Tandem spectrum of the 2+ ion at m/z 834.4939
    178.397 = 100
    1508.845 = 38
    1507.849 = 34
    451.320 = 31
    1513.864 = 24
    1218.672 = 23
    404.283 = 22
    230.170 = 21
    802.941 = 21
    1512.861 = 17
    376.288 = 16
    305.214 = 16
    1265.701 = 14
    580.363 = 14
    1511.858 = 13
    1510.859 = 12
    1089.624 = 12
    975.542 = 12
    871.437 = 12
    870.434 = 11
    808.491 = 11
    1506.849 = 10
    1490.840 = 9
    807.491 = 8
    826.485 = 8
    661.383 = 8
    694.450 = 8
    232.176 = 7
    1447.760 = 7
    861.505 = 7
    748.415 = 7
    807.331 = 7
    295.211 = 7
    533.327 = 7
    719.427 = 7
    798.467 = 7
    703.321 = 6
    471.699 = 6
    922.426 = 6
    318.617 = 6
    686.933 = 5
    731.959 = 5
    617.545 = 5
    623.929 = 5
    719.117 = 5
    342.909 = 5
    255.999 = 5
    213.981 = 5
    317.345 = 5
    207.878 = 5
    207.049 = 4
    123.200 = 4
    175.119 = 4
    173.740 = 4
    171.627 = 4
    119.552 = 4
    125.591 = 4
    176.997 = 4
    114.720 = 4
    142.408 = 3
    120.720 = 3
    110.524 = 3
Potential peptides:
- [TMTpro]-VEQSLNLEK[TMTpro] (prob. 99%)
Mods: a TMTpro tag on the N-terminus and a TMTpro tag on K9 | Chemical formula: C61[13C]14H128N14[15N]4O23 | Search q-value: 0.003 | Protein match: Small glutamine-rich tetratricopeptide repeat-containing protein 2 (SGT2, Q12118) | Position in protein: 219-227 | Neutral mass: 1666.973 Da | Order not fixed by the main ion series: none
Explained peaks: y1 = 451.320; y2 = 580.363; y4 = 807.491; b1 = 404.283; b2 = 533.327; b3 = 661.383; b4 = 748.415; b5 = 861.505; b6 = 975.542; a1 = 376.288; whole tag = 305.214

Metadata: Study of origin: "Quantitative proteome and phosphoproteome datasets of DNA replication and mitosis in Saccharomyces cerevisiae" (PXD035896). Sample: Saccharomyces cerevisiae. Cells harvested by centrifugation, rinsed with 20% TCA, digested, TMT-labelled and multiplexed; proteome and phosphopeptide-enriched fractions analysed on Orbitrap Fusion Lumos and Orbitrap Eclipse. The digest was prepared with trypsin. Peptide fragmentation: HCD.